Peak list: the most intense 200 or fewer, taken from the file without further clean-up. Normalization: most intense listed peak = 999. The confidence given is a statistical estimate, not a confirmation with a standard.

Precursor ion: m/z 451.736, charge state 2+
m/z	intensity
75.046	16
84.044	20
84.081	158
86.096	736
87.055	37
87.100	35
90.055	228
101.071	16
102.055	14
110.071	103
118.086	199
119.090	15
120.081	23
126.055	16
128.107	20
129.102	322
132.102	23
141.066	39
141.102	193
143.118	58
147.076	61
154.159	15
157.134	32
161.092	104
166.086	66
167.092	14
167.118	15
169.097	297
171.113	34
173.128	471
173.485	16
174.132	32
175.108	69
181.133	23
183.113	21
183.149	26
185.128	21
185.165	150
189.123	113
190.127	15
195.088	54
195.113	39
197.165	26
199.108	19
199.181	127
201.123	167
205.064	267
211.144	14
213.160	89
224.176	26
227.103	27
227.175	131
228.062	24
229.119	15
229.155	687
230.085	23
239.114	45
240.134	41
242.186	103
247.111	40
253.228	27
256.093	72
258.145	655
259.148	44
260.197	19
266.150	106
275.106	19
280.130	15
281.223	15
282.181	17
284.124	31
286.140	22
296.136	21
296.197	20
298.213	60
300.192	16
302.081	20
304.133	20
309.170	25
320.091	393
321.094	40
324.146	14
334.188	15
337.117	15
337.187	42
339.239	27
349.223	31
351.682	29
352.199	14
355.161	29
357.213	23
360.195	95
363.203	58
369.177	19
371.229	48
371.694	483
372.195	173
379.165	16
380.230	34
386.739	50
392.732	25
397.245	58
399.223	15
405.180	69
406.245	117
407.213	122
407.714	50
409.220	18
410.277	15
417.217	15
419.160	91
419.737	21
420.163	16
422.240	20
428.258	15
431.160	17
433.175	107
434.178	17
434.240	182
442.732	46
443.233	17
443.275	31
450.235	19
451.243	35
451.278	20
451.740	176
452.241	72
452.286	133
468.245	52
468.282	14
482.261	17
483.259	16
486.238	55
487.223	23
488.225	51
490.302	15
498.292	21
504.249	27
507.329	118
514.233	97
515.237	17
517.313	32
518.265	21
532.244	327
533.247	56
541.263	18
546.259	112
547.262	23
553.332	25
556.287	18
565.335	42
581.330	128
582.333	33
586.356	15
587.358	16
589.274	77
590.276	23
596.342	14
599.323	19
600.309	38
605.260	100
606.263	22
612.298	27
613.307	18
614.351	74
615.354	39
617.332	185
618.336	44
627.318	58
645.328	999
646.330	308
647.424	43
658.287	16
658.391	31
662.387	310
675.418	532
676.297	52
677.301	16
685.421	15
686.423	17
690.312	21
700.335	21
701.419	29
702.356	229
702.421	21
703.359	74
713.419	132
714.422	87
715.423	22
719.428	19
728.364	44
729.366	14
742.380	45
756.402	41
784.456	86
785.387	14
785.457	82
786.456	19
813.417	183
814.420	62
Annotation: 90.055: y1 +A | 161.092: y2 +A | 258.145: y3 +P | 371.229: y4 +I | 690.312: y7 +M[+15.9949]GD | 213.160: b2 +LV | 360.195: b3 +M[+15.9949] | 417.217: b4 +G | 532.244: b5 +D | 645.328: b6 +I | 742.380: b7 +P | 813.417: b8 +A | 240.134: y3-H2O | 468.245: y5-H2O | 296.197: b3-CH4SO | 514.233: b5-H2O | 581.330: b6-CH4SO | 627.318: b6-H2O | 185.165: a2 | 504.249: a5 | 617.332: a6 | 419.737: precursor-CH4SO++ | 442.732: precursor-H2O++ | 451.740: precursor++ | 282.181: internal IPA | 286.140: internal GDI | 304.133: internal VM[+15.9949]G | 320.091: internal M[+15.9949]GD | 419.160: internal VM[+15.9949]GD | 433.175: internal M[+15.9949]GDI | 86.096: L/I immonium | 87.100: L/I immonium 13C | 259.148: y3 13C | 321.094: internal M[+15.9949]GD 13C | 420.163: internal VM[+15.9949]GD 13C | 434.178: internal M[+15.9949]GDI 13C | 443.233: precursor-H2O++ 13C | 452.241: precursor++ 13C | 515.237: b5-H2O 13C | 533.247: b5 13C | 582.333: b6-CH4SO 13C | 618.336: a6 13C | 646.330: b6 13C | 814.420: b8 13C
Possible peptides:
1. LVM[+15.9949]GDIPAA [secure]
Modified residues: oxidation on M3
Formula: C39H67N9O13S
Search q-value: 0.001
Protein match: Nuclear autoantigenic sperm protein (NASP, P49321)
Taxon: Homo sapiens
Precursor neutral mass: 901.457 Da
Probable co-eluting peptide: KLPPAPAPL (2+, m/z 452.29): 132.102: y1 | 229.155: y2 | 242.186: b2 | 300.192: y3 | 339.239: b3 | 397.245: y4 | 468.282: y5 | 507.329: b5 | 565.335: y6 | 662.387: y7 | 675.418: b7

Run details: The sample was obtained from Homo sapiens. Experimental condition: run type: fraction series; strain: SK-N-MC expressing HLA-A*02:01; material: cells; health: Ewing sarcoma; treatment: interferon gamma; dose: 100 IU/mL; time: 24 h; extract: HLA class I peptides (bb7.2 immunoprecipitation); fraction: 9. Keep in mind that nobody digested this sample with a protease before measuring it. Data were collected with HCD fragmentation on Orbitrap Fusion.